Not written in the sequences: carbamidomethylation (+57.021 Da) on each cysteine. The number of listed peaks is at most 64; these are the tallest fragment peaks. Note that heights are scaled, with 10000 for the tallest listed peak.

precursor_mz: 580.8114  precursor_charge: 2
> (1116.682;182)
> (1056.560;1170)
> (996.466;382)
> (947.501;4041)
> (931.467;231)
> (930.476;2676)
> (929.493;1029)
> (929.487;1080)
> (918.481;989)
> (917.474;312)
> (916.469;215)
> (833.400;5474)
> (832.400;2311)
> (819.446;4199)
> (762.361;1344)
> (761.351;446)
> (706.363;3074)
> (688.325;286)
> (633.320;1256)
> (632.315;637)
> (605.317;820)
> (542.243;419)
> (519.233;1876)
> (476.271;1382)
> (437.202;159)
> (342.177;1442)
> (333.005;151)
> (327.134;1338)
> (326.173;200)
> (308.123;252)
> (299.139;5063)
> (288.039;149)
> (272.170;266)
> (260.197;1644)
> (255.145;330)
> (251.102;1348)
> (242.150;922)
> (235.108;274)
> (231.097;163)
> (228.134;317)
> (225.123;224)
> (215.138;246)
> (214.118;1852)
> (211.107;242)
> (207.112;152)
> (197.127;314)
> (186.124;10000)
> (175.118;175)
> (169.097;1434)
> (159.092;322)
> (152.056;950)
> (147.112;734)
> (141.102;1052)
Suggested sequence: NVQLTESEIK
Confidence: very high, 99%
Matched intensity: 52%
Bond coverage: 7 of 9
Organism: Caenorhabditis elegans
Measured neutral mass: 1159.608 Da
Residues whose order the peaks leave open: N1-V2, S7-E8
Peak annotations: {"147.112": "y1", "186.124": "a2", "197.127": "LT-H2O internal", "214.118": "b2", "215.138": "LT internal", "228.134": "VQ internal", "231.097": "TE internal", "242.150": "QL internal", "260.197": "y2", "342.177": "b3", "476.271": "y4", "605.317": "y5", "706.363": "y6", "819.446": "y7", "929.493": "y8-H2O", "930.476": "y8-NH3", "947.501": "y8"}

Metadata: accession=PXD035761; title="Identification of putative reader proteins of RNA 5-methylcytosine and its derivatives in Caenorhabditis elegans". Origin (species): Caenorhabditis elegans. Experimental condition: material: whole worm lysate, RNA bait pulldown; time: gravid adult; medium: NGM plates with E. coli HB101. Protease used: trypsin. Spectrometer: Q Exactive. Fragment peaks have been charge-reduced to 1+ wherever their charge could be determined.